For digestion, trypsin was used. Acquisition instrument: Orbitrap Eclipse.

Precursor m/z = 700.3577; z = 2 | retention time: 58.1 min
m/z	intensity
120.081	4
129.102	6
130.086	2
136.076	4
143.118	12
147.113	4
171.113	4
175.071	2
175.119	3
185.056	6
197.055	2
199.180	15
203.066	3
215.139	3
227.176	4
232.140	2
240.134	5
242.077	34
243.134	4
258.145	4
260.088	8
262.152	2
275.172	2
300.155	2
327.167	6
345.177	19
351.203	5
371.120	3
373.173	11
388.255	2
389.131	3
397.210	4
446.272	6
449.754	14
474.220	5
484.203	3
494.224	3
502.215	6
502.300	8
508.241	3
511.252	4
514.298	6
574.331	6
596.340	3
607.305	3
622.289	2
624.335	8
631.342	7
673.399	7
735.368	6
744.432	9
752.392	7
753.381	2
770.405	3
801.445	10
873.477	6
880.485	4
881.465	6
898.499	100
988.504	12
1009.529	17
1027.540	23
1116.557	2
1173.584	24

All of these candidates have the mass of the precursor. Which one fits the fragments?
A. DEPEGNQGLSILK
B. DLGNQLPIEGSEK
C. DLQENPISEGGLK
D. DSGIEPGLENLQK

Chosen: D (DSGIEPGLENLQK). The counts of b and y ions that match are 1 for A, 1 for B, 1 for C and 14 for D.

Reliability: high, 99%
Assigned peaks: y1 (147.113); y2 (275.172); y3 (388.255); y4 (502.300); y5 (631.342); y6 (744.432); y7 (801.445); y8 (898.499); y8++ (449.754); y9 (1027.540); b2 (203.066); b3 (260.088); b4 (373.173); b5 (502.215); y1-H2O (129.102); y1-NH3 (130.086); y2-NH3 (258.145); y8-H2O (880.485); y9-H2O (1009.529); b2-H2O (185.056); b3-H2O (242.077); b5-H2O (484.203); a2 (175.071); a4 (345.177); a5 (474.220); internal GI-CO (143.118); internal GI (171.113); internal IE-CO (215.139); internal IE (243.134); internal GIE (300.155); internal GIEP (397.210); internal PGLEN (511.252); internal PGLENL (624.335)
Looks chimeric with: IIGQDEAVQAISR, 2+, precursor 700.38. Ions: y1 (175.119); b2 (227.176); y2 (262.152); y4 (446.272); y5 (574.331); y6 (673.399); y8 (873.477); y9 (988.504); y11 (1173.584)